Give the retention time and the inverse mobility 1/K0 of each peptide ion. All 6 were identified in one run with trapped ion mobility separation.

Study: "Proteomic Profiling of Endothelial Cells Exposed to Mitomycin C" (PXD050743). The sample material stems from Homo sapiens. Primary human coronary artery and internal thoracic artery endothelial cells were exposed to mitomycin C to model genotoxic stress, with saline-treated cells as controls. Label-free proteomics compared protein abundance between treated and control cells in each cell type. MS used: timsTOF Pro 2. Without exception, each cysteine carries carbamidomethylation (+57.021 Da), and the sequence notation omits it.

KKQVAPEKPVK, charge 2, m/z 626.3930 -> 1/K0 0.921, RT 5.6 min
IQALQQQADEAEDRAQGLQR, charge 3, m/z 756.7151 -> 1/K0 0.961, RT 23.1 min
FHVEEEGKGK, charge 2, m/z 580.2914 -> 1/K0 0.934, RT 6.9 min
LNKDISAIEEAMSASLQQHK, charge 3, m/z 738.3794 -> 1/K0 1.018, RT 43.9 min
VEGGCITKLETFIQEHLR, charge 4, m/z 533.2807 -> 1/K0 0.816, RT 54.2 min
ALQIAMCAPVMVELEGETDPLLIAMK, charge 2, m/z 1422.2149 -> 1/K0 1.467, RT 63.0 min